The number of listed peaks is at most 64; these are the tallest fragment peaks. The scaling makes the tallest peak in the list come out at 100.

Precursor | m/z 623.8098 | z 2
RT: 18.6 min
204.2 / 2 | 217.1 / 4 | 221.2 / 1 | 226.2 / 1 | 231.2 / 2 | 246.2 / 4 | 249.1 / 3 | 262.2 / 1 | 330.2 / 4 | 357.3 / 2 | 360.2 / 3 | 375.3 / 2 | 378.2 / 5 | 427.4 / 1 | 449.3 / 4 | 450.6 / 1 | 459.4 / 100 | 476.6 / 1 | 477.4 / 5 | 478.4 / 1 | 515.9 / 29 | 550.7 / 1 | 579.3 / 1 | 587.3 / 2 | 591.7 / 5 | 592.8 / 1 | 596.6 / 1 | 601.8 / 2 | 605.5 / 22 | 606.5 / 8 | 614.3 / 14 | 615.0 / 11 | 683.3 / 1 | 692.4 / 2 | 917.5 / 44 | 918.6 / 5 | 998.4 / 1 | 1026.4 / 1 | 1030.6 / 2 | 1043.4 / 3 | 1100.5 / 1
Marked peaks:
692.4: y6+
917.5: y8+
459.4: y8++
515.9: y9++
217.1: b2+
330.2: b3+
1043.4: b9+
1100.5: b10+
918.6: y8+ iso1
Match: SEIPQQM[Oxidation]NVGK, probability 0.99
Mods: oxidation on M7
Calculated mass: 1245.6023 Da
Mass error: +2.2 ppm
Explained intensity: 63%
Bonds covered: 5 of 10
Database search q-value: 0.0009
Measured neutral mass: 1245.605 Da
Order not fixed by the main ion series: S1-E2, P4-Q5, Q6-V9

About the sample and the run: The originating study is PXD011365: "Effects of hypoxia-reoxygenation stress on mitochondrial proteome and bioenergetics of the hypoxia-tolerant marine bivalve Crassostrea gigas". Sample source (organism): Magallana gigas. Sample details: material: gill mitochondria. enzyme=trypsin. Dissociation method: CID. Expect fragment mass errors of up to 0.5 m/z.